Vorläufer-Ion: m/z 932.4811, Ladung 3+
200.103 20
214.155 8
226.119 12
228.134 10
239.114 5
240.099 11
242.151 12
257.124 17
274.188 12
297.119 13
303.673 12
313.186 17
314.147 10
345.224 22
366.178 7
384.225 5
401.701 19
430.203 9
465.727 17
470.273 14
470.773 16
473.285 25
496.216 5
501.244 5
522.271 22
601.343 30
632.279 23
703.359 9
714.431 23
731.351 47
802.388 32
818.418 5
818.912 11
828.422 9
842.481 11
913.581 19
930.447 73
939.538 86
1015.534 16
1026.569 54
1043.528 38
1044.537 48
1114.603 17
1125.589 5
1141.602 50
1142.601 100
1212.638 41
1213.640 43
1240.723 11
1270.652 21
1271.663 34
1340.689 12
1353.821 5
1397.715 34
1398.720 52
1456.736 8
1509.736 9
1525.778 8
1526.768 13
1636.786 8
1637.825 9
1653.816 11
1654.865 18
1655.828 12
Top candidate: SRADAMVAQLVQQGQTDGPQLQQAVR, 0.99
Modified residues: none | Chemical formula: C115H195N39O40S | Calculated mass: 2794.4144 Da | Precursor error: +2.5 ppm | Intensity explained: 78% | Cleavages seen: 19 of 25 | Observed mass: 2794.421 Da | Order taken from the database: S1-D4, T16-G18, V25-R26
Identified fragments:
200.103 20 = int. AQ
214.155 8 = int. QL-CO
226.119 12 = int. PQ
228.134 10 = int. VQ
239.114 5 = n/a
240.099 11 = n/a
242.151 12 = int. QL
257.124 17 = int. QQ
274.188 12 = y2
297.119 13 = n/a
303.673 12 = n/a
313.186 17 = int. AQL
314.147 10 = int. QQG
345.224 22 = y3
366.178 7 = b7^2
384.225 5 = n/a
401.701 19 = b8^2
430.203 9 = b4
465.727 17 = b9^2
470.273 14 = y8^2
470.773 16 = y8^2+i
473.285 25 = y4
496.216 5 = n/a
501.244 5 = b5
522.271 22 = b10^2
601.343 30 = y5
632.279 23 = b6
703.359 9 = a7
714.431 23 = y6
731.351 47 = b7
802.388 32 = b8
818.418 5 = y15-H2O^2
818.912 11 = y15-NH3^2
828.422 9 = n/a
842.481 11 = y7
913.581 19 = n/a
930.447 73 = b9
939.538 86 = y8
1015.534 16 = a10
1026.569 54 = n/a
1043.528 38 = b10
1044.537 48 = b10+i
1114.603 17 = a11
1125.589 5 = b11-NH3
1141.602 50 = n/a
1142.601 100 = b11
1212.638 41 = y11
1213.640 43 = y11+i
1240.723 11 = n/a
1270.652 21 = b12
1271.663 34 = n/a
1340.689 12 = y12
1353.821 5 = n/a
1397.715 34 = y13
1398.720 52 = b13
1456.736 8 = n/a
1509.736 9 = n/a
1525.778 8 = y14
1526.768 13 = n/a
1636.786 8 = y15-NH3
1637.825 9 = n/a
1653.816 11 = y15
1654.865 18 = n/a
1655.828 12 = n/a

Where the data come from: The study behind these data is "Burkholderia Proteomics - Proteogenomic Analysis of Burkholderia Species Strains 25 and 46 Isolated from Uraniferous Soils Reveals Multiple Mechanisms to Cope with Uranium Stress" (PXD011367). Species of origin: Burkholderia sp. H5.7(2011). Sample details: strain: SRS-46; genome: SAMN08567954; material: cells; treatment: untreated (no uranium); dose: 0 µM uranium; time: 1 day; medium: 4 M medium with 0.04% yeast extract. Cleaved with trypsin. Tandem mass spectra were obtained on Q Exactive.